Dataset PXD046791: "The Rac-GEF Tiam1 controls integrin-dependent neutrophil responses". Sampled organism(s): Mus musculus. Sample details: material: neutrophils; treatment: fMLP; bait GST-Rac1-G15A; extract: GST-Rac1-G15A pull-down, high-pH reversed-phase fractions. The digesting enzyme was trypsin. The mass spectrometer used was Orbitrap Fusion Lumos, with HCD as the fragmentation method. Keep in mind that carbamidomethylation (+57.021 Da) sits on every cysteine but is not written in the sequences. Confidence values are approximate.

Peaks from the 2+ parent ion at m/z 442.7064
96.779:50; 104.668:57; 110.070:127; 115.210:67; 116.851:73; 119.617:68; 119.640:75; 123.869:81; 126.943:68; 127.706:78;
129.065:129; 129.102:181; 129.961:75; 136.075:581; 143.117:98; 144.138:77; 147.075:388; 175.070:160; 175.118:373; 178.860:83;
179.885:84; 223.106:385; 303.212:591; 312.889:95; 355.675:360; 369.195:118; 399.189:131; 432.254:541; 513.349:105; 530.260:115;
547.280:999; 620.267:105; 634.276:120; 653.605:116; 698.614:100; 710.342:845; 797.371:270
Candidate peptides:
  SSYDEKR, probability 99%
Modifications: none
Elemental formula: C36H57N11O15
Error: -6.0 ppm
Explained intensity: 66%
Cleavages seen: 6 of 6
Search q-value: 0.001
Species: Mus musculus
Precursor neutral mass: 883.398 Da
Peak identities: 175.118: y1, 303.212: y2, 432.254: y3, 547.280: y4, 710.342: y5, 355.675: y5++, 797.371: y6, 399.189: y6++, 175.070: b2, 147.075: a2, 136.075: imm Y